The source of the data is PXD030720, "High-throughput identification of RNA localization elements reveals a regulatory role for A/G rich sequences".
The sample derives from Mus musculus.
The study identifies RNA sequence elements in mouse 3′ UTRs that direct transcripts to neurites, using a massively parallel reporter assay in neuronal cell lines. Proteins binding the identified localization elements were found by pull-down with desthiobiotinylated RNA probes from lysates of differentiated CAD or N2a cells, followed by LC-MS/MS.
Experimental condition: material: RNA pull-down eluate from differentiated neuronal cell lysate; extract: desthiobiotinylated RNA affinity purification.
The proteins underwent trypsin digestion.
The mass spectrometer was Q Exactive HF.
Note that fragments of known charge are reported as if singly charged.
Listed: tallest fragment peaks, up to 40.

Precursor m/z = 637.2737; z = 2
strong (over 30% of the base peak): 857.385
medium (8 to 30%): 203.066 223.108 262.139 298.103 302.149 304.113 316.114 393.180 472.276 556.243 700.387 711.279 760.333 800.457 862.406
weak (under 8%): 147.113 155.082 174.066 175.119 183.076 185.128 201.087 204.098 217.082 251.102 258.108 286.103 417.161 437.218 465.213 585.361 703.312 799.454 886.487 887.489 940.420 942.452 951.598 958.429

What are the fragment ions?
147.113: y1
262.139: y2
393.180: y3
556.243: y4
703.312: y5
760.333: y6
857.385: y7
958.429: y8
201.087: b2
316.114: b3
417.161: b4
940.420: y8-H2O
183.076: b2-H2O
298.103: b3-H2O
155.082: int. PG
203.066: int. SD
217.082: int. DT
286.103: int. SDT-H2O
302.149: int. PGF
304.113: int. SDT
465.213: int. PGFY
711.279: int. PGFYMD

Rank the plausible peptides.
[Acetyl]-ASDTPGFYMDK
ID confidence: confident
Not ruled out: nothing close

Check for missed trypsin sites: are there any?
The peptide contains none.

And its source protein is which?
Interferon-induced, double-stranded RNA-activated protein kinase (Eif2ak2, Q03963), residues 2 to 12.